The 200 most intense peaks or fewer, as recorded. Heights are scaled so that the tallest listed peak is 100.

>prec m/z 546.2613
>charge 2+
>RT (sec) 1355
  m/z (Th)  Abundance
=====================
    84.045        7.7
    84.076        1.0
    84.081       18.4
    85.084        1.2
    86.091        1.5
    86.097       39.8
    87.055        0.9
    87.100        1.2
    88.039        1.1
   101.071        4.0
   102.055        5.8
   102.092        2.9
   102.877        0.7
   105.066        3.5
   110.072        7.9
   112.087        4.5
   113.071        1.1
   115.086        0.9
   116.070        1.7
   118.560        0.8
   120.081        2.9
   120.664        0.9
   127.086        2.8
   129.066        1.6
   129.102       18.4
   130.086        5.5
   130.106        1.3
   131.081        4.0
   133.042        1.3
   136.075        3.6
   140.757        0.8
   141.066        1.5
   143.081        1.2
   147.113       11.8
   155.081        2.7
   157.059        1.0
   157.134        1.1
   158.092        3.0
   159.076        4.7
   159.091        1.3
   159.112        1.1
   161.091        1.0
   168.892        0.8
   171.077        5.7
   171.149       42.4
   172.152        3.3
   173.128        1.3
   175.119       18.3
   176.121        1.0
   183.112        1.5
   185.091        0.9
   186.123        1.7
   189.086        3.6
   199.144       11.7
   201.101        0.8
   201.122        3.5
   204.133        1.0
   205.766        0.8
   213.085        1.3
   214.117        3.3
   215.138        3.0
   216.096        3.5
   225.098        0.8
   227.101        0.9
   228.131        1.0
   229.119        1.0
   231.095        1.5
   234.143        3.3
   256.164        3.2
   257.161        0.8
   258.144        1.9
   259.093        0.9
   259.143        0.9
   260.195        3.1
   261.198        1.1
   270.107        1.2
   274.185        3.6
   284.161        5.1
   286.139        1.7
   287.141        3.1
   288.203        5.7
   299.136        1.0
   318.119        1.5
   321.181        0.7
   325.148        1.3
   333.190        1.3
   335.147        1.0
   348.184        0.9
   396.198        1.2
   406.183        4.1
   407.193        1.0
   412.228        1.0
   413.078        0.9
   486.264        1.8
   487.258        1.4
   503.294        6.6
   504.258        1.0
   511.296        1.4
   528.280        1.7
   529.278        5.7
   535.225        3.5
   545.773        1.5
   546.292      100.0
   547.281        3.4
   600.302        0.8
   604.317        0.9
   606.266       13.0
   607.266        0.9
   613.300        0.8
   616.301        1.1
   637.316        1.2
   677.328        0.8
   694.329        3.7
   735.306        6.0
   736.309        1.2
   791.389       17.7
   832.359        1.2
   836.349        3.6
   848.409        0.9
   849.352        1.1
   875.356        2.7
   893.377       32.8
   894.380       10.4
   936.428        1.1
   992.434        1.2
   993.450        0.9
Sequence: VVGTEAEAC(+57.02)R (confidence 0.99)
Molecular formula: C43H74N14O17S | Protein match: Splicing factor, arginine/serine-rich 19 (SCAF1, Q9H7N4) | Position in protein: 354-363 | Taxon: Homo sapiens
Peak identities: y1 = 175.119; y2 = 335.147; y3 = 406.183; y4 = 535.225; y5 = 606.266; y6 = 735.306; y7 = 836.349; y8 = 893.377; y9 = 992.434; b2 = 199.144; b3 = 256.164; b5 = 486.264; y1-NH3 = 158.092; y2-NH3 = 318.119; y8-H2O = 875.356; a2 = 171.149; internal-VGT = 258.144; imm. E-H2O = 84.045; imm. E = 102.055; imm. R-NH3 = 112.087; imm. C(cam) = 133.042; a2+i = 172.152; y1+i = 176.121; y5+i = 607.266; y6+i = 736.309; y8+i = 894.380

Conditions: Sample from Homo sapiens. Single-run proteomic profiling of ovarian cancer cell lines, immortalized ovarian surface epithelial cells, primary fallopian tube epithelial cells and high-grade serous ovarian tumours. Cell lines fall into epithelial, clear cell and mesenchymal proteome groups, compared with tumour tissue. The method of fragmentation was HCD.